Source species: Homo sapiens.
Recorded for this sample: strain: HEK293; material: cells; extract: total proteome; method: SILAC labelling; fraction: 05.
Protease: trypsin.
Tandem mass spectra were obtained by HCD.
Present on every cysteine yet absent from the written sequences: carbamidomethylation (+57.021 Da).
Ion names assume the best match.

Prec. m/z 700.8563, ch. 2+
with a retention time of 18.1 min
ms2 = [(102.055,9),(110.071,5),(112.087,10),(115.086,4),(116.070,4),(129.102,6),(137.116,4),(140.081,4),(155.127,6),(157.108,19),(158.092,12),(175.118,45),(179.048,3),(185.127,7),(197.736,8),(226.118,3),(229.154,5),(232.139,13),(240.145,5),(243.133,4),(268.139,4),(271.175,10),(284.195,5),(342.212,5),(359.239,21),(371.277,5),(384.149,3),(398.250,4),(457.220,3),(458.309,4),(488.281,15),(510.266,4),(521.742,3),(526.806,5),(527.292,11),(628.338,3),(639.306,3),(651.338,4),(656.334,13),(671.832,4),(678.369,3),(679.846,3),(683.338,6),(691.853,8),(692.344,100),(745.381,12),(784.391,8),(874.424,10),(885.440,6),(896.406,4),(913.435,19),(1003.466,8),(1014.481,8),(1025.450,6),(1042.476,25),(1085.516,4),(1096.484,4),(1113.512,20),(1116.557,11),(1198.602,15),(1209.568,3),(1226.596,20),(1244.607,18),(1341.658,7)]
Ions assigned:
y(1) 175.118
y(3) 359.239
y(4) 488.281
y(6) 745.381
y(7) 874.424
y(8) 1003.466
y(9) 1116.557
y(10) 1244.607
b(3) 398.250
b(4) 527.292
b(5) 656.334
b(6) 784.391
b(7) 913.435
b(7)^2 457.220
b(8) 1042.476
b(8)^2 521.742
b(9) 1113.512
b(10) 1226.596
y(1)-H2O 157.108
y(1)-NH3 158.092
y(2)-NH3 271.175
y(3)-NH3 342.212
b(2)-NH3 268.139
b(4)-NH3 510.266
b(5)-NH3 639.306
b(7)-NH3 896.406
b(8)-NH3 1025.450
b(9)-NH3 1096.484
b(10)-NH3 1209.568
a(5) 628.338
a(7) 885.440
a(8) 1014.481
a(9) 1085.516
a(10) 1198.602
parent-H2O^2 691.853
parent-NH3^2 692.344
int AL 185.127
int LE 243.133
Imm-E 102.055
Imm-R-NH3 112.087
Assignment: RQLEEQEEALR
Match confidence: 99%
Modifications: none
Chemical formula: C57H97N19O22
Precursor error: -5.4 ppm
Intensity explained: 81%
Bonds covered: 10 of 10